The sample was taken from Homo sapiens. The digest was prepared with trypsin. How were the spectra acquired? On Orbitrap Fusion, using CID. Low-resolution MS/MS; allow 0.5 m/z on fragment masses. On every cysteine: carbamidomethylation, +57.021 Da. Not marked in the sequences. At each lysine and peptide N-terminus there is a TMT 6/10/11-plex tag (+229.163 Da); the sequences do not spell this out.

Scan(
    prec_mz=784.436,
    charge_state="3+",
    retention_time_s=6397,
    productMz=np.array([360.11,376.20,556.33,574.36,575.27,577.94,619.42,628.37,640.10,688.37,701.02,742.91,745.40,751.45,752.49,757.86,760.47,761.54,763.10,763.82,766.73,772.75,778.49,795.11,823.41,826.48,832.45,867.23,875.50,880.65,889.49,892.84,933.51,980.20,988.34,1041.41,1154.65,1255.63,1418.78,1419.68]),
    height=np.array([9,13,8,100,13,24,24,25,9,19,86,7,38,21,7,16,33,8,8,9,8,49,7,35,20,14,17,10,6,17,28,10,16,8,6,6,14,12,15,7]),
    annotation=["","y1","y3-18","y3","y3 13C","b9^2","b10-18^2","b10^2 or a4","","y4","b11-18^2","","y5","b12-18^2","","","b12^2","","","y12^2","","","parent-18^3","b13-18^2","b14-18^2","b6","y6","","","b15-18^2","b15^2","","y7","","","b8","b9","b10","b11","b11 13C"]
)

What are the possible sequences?
1. QALNGLSQLTYTSGNPTK: 0.99

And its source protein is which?
Uveal autoantigen with coiled-coil domains and ankyrin repeats (UACA, Q9BZF9), residues 1333 to 1350.

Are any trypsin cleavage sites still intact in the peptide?
The peptide contains none.